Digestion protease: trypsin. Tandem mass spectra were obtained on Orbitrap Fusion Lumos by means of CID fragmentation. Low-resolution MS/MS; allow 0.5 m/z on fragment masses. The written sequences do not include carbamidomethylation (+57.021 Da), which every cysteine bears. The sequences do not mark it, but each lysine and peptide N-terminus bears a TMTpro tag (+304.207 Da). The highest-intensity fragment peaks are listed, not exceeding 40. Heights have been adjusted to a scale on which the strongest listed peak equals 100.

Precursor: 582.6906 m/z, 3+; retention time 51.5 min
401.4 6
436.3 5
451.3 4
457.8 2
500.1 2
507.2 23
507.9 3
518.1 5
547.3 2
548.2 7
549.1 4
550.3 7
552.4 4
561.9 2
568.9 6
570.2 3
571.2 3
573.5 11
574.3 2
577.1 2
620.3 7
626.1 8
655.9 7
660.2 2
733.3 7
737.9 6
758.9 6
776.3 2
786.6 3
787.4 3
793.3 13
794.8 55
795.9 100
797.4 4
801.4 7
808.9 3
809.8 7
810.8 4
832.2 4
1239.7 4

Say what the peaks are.
- b1, 436.3
- y5^2, 457.8
- b2, 507.2
- y8^2, 620.3
- y9^2, 655.9
- b4, 733.3
- b8^2, 737.9
- b9^2, 786.6
- y4, 801.4
- b5, 832.2
- y8, 1239.7

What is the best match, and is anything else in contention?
{"MAPEVLPKPR": "99%"}

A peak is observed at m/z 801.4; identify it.
The m/z 801.4 peak is y4, meaning the last 4 residues (PKPR), charge 1+.